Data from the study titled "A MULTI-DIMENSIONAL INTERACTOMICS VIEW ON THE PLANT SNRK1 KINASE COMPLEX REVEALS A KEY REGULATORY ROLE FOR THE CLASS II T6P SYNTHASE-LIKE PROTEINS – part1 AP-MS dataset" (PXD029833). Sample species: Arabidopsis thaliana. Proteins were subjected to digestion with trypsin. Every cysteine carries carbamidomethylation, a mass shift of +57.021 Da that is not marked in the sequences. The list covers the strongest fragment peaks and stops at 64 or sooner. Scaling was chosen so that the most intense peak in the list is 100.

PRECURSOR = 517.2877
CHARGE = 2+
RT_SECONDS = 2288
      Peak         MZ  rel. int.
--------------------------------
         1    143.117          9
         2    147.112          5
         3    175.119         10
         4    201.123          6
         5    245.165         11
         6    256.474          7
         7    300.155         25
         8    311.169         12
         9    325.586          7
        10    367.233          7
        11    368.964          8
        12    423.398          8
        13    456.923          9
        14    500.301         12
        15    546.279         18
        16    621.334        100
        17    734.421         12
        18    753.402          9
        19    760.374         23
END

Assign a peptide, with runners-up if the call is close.
ADLLPSYVR - 0.95

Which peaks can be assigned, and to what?
175.119 y1, 300.155 b3, 311.169 y5(2+), 621.334 y5, 734.421 y6, 760.374 b7

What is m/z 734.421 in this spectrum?
m/z 734.421 is assigned as y6, that is, the last 6 residues (LPSYVR), charge 1+.

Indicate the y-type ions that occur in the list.
y1, y5 and y6.

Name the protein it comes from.
GTPase LSG1-1 (LSG1-1, Q9SHS8), residues 208 to 216 (not unique: other genes encoding it, 2).